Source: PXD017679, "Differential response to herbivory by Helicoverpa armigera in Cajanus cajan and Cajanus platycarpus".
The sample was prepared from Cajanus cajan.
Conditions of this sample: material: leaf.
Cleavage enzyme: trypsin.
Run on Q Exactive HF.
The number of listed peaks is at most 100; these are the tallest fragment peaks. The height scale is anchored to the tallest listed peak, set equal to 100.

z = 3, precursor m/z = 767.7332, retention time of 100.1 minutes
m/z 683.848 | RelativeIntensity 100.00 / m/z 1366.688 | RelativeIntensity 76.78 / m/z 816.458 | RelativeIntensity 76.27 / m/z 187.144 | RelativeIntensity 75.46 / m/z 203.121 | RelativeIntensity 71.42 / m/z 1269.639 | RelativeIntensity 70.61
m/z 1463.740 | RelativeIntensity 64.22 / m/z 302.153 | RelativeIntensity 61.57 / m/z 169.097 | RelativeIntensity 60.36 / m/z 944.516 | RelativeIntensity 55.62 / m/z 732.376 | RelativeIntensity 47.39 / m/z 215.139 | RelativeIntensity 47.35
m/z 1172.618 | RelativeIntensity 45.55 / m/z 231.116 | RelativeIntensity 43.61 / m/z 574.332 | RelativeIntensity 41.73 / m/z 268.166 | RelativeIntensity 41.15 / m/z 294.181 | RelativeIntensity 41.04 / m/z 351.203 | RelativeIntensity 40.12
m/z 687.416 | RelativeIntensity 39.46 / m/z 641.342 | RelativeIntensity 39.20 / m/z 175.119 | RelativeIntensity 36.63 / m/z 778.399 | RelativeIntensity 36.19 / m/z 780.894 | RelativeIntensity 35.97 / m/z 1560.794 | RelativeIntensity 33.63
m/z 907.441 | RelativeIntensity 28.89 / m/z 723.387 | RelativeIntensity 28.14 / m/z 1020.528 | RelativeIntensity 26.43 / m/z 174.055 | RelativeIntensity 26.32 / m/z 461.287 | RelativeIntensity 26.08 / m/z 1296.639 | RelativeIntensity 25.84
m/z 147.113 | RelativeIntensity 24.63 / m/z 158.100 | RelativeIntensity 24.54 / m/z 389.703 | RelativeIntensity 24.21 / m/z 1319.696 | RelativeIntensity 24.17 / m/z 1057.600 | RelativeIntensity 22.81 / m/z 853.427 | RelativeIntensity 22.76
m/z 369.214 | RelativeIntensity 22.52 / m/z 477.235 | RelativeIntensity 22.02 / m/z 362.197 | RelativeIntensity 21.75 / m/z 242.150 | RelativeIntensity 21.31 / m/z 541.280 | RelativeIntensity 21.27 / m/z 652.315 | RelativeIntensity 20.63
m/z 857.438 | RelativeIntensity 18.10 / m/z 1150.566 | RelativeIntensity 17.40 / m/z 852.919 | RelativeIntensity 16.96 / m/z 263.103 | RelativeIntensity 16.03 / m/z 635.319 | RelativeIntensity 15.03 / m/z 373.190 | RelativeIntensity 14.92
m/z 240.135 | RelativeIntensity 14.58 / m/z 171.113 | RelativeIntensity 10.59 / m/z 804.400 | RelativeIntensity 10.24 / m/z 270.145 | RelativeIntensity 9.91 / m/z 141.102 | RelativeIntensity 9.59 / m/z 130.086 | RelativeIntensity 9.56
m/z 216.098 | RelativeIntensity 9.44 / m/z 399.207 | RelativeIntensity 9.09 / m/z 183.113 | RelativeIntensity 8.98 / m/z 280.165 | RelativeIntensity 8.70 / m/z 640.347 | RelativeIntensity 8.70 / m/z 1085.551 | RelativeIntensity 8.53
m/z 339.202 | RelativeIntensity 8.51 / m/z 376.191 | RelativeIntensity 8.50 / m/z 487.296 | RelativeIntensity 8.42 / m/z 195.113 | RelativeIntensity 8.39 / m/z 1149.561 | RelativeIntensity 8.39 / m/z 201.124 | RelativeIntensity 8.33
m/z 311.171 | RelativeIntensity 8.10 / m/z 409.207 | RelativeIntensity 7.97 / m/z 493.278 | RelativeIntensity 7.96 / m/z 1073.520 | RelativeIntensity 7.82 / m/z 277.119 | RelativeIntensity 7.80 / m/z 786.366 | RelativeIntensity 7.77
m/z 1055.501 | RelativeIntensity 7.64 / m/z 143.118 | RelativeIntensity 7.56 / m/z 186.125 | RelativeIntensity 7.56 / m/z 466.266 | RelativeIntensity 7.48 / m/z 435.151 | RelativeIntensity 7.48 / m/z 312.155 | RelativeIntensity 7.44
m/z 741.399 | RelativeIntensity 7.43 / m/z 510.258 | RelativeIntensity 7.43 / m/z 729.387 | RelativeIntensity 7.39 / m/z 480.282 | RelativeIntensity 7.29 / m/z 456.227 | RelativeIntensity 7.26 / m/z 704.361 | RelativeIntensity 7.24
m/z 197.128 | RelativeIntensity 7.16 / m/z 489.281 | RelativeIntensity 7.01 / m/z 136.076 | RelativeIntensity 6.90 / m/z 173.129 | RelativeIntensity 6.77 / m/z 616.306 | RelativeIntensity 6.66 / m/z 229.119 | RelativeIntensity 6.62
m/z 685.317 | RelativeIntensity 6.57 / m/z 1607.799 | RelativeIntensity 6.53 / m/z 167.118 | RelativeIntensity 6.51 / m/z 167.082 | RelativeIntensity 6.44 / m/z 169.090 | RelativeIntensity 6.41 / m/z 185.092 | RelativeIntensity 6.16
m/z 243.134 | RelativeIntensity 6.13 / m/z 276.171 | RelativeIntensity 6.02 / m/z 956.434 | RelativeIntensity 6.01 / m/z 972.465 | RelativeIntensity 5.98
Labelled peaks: 147.113 [y1] | 294.181 [y2] | 197.128 [y3²⁺] | 480.282 [y4] | 857.438 [y7] | 972.465 [y8] | 1085.551 [y9] | 1269.639 [y11] | 635.319 [y11²⁺] | 1366.688 [y12] | 683.848 [y12²⁺] | 1463.740 [y13] | 732.376 [y13²⁺] | 1560.794 [y14] | 780.894 [y14²⁺] | 231.116 [b2] | 302.153 [b3] | 373.190 [b4] | 541.280 [b6] | 640.347 [b7] | 741.399 [b8] | 130.086 [y1-NH3] | 276.171 [y2-H2O] | 723.387 [b8-H2O] | 203.121 [a2] | 240.135 [internal AAP] | 242.150 [internal VAA] | 268.166 [internal PAV] | 311.171 [internal AAPA] | 339.202 [internal VAAP] | 369.214 [internal PAVT] | 466.266 [internal PAVTP] | 510.258 [internal PPSLD]
First choice: MVAAPAVTPPPPSLDFETSVFK (99%)
Modifications: none
Molecular formula: C107H165N23O31S
Precursor mass error: +0.7 ppm
Explained intensity: 43%
Backbone bonds with an ion: 16 of 21
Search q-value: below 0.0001
Protein match: Ketol-acid reductoisomerase, chloroplastic (KK1_028645, A0A151S497)
Protein's organism: Cajanus cajan
Probably mixed in: TLFDLQEISAQIR/2 at m/z 767.42, with 175.119 [y1] | 215.139 [b2] | 477.235 [b4] | 487.296 [y4] | 574.332 [y5] | 687.416 [y6] | 816.458 [y7] | 944.516 [y8] | 1057.600 [y9] | 1319.696 [y11]